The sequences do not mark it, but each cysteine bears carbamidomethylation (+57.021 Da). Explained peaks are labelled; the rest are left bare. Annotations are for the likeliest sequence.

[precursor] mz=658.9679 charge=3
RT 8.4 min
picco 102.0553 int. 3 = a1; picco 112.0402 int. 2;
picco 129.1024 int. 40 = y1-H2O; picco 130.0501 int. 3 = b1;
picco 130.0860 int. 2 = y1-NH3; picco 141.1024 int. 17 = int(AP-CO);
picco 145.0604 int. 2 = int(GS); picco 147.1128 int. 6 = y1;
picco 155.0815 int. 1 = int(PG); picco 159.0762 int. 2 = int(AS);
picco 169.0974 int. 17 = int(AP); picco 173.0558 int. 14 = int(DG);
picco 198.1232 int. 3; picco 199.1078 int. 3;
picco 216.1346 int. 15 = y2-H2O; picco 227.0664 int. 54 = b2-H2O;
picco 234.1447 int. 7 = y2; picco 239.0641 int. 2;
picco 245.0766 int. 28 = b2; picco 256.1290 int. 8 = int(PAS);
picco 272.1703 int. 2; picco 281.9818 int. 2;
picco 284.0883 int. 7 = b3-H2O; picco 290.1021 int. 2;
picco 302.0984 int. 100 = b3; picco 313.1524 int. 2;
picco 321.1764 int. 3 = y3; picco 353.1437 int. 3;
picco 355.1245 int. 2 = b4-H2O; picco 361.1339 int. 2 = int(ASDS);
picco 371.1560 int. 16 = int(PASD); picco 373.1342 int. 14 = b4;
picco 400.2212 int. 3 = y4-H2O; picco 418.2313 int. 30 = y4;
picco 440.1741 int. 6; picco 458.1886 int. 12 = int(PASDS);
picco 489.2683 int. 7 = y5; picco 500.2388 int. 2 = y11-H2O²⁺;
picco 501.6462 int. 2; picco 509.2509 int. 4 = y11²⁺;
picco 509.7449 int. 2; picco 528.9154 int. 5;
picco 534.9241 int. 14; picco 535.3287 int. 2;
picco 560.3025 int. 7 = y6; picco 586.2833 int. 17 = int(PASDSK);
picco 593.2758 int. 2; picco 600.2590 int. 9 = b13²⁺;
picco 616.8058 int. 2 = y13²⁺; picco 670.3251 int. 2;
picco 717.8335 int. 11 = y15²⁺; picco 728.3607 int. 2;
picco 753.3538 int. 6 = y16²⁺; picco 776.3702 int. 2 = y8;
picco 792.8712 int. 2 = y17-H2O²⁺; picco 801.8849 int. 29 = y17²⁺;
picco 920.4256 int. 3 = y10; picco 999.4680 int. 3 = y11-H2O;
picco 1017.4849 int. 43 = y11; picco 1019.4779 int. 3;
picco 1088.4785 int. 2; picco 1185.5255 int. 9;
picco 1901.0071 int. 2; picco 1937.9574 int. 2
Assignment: (ac)-SDGAPASDSKPGSSEAAPSSK [99%]
Modified residues: acetylation on the N-terminus
Molecular formula: C79H127N23O36
Cleavages seen: 16 of 20
Protein match: Brain acid soluble protein 1 (BASP1, P80723)
Species: Homo sapiens
Precursor neutral mass: 1973.882 Da
Residues whose order the peaks leave open: S7-D8, S9-K10, G12-S13, S14-E15

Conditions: The sample material stems from Homo sapiens. Experimental condition: run type: fraction series; material: post-mortem brain tissue; clinical group: dementia; fraction: ERLIC fraction 15. Proteins were subjected to digestion with trypsin. Tandem mass spectra were obtained by HCD.